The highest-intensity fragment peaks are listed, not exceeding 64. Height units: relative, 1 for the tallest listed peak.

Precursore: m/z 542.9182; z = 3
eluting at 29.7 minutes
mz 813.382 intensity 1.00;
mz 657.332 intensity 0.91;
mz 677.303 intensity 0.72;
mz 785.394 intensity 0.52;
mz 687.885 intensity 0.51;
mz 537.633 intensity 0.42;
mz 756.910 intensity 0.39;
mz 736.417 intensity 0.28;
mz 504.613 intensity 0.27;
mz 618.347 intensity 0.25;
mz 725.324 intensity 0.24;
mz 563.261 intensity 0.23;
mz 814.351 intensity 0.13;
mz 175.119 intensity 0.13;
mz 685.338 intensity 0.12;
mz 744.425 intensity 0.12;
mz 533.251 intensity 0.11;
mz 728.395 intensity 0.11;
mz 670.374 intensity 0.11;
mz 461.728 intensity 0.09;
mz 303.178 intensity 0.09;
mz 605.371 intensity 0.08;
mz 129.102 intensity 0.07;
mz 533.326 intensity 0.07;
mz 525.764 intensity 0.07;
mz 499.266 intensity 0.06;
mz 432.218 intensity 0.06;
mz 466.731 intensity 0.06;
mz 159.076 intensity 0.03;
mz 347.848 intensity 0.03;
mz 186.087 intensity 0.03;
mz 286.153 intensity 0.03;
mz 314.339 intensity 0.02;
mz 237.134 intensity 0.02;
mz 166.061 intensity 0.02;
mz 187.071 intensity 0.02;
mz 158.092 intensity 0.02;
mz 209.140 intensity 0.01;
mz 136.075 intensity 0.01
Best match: DAVRENQHNMEQR, 0.99
Molecular formula: C63H103N25O24S
Theoretical neutral mass: 1625.7329 Da
Bond coverage: 7 of 12
Protein's organism: Mus musculus
Residues the ladder does not order: D1-A2, V3-Q7
Annotation: {"y1-NH3": 158.092, "a2": 159.076, "y1": 175.119, "b2": 187.071, "y2-NH3": 286.153, "y2": 303.178, "y3": 432.218, "internal VREN": 499.266, "y4": 563.261, "y5": 677.303, "a7": 785.394, "b7": 813.382}

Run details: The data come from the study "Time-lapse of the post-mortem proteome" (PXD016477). The sample is from Mus musculus. This study follows the proteome of the mouse mandible (dentary) through post-mortem time to see which cellular pathways persist or change after death. Dentaries from adult male mice kept at 21 °C after death were collected at 1, 3, 6, 24, 96, 168 and 720 h post-mortem, with three or four dentaries per time point, and compared by label-free spectral counting. The digesting enzyme was trypsin. Mass spectrometer: Q Exactive.